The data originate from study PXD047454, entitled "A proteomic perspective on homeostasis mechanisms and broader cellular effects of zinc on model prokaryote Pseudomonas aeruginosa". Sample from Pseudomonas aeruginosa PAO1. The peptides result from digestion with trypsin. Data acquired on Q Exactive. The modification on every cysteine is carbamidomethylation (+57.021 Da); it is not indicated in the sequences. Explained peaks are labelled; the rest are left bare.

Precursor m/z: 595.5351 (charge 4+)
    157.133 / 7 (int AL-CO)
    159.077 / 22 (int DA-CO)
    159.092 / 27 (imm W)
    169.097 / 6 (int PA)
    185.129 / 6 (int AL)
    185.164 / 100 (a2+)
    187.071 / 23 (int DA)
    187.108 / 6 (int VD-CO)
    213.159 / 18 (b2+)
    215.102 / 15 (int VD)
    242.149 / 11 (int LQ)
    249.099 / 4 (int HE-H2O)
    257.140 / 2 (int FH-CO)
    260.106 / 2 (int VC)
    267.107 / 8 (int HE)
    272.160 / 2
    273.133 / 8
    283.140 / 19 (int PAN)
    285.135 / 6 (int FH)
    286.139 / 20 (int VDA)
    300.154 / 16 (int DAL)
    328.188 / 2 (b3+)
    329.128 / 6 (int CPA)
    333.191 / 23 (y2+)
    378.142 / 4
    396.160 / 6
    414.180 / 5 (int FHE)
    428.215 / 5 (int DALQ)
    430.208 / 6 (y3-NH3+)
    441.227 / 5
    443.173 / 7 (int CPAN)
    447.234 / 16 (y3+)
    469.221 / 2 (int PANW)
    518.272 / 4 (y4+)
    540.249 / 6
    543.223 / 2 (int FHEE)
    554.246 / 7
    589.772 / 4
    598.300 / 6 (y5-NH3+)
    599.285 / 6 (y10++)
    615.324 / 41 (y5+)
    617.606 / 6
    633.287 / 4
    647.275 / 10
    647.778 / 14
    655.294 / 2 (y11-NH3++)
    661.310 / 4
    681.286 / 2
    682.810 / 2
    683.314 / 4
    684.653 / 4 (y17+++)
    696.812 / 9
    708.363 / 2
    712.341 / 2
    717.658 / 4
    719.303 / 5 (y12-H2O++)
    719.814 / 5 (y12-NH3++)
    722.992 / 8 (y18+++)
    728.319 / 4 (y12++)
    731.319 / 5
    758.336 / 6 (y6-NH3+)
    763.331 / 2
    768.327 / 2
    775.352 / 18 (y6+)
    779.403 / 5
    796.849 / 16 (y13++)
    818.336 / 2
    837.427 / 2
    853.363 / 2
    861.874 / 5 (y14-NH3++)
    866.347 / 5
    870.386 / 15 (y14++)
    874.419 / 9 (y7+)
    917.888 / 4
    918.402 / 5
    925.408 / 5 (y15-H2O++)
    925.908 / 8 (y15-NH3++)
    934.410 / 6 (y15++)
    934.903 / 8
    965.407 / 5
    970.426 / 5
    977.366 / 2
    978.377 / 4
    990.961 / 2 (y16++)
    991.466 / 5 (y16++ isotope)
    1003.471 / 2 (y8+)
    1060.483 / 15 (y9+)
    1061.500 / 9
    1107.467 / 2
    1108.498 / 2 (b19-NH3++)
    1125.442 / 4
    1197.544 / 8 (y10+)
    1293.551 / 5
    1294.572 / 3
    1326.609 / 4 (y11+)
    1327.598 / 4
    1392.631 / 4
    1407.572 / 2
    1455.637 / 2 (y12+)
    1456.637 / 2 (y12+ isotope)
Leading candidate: LVDALQFHEEHGEVCPANWK 99%
Cleavages seen: 17 of 19
Protein: Thioredoxin peroxidase (PA3529, Q9HY81)
Stretches of unproven order: L1-V2, W19-K20